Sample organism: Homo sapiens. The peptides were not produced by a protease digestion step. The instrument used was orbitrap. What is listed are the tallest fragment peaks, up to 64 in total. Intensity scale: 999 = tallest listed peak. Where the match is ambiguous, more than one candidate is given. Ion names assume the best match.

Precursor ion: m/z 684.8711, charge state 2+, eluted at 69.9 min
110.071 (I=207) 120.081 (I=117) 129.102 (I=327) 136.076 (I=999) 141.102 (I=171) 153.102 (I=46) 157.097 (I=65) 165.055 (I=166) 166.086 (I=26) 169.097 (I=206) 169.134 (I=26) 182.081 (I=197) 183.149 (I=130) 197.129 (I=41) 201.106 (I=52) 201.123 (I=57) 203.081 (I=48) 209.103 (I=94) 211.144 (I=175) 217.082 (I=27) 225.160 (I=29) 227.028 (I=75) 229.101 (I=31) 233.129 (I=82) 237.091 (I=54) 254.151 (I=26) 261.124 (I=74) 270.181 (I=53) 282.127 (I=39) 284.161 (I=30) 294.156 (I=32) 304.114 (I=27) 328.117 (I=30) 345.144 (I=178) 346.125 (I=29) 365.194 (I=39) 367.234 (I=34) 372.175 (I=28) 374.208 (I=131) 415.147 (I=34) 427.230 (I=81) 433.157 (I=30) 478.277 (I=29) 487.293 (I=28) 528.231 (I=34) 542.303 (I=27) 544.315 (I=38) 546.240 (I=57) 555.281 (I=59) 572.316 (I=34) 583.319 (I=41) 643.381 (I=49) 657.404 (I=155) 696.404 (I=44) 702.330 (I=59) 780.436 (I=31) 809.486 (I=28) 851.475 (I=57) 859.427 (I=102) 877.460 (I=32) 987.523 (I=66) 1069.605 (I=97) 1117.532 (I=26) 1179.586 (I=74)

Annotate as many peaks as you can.
immonium Y 136.076; immonium H 110.071; b2 169.097; a2 141.102; int(PYL) 374.208; y10 1069.605; y4 427.230; y2-H2O 201.123; int(IGV) 270.181; int(PYLIGV) 643.381; y7 696.404; y6 583.319; b3-H2O 282.127; int(GVHA) 365.194; int(PYLIG) 544.315; int(GVH) 294.156; int(PYLI) 487.293; y8 809.486

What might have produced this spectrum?
APMPYLIGVHASL (confidence 0.99)

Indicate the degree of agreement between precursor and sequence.
That is an error of +0.4 ppm, since the calculated m/z is 684.8708.

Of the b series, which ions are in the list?
b2.

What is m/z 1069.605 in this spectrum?
What appears at m/z 1069.605 is y10, namely the last 10 residues (PYLIGVHASL), charge 1+.